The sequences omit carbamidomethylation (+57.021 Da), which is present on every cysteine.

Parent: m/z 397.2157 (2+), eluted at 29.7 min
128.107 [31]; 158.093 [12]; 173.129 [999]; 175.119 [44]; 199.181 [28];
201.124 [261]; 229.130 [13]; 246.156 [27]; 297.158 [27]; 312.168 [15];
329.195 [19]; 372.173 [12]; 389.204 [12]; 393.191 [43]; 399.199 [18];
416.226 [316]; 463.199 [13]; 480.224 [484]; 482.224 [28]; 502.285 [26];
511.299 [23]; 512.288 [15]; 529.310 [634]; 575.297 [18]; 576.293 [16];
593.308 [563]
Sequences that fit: {"SLISM[Oxidation]AR": 0.99}
Mods: oxidation on M5 | Molecular formula: C32H60N10O11S | Calculated mass: 792.4164 Da | Bond coverage: 5 of 6 | Protein: Tigger transposable element-derived protein 5 (TIGD5, Q53EQ6) | Location: 620-626 | Taxon: Homo sapiens | Stretches of unproven order: S1-L2
Annotated peaks:
173.129,a2
529.310,y5-64
593.308,y5
480.224,y4
416.226,y4-64
201.124,b2
175.119,y1
393.191,y3
297.158,y5^2+
246.156,y2
329.195,y3-64
575.297,y5-18
463.199,y4-17
229.130,y2-17
158.093,y1-17

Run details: organism=Homo sapiens. Protease for the digest: trypsin. MS2 fragmentation method: HCD.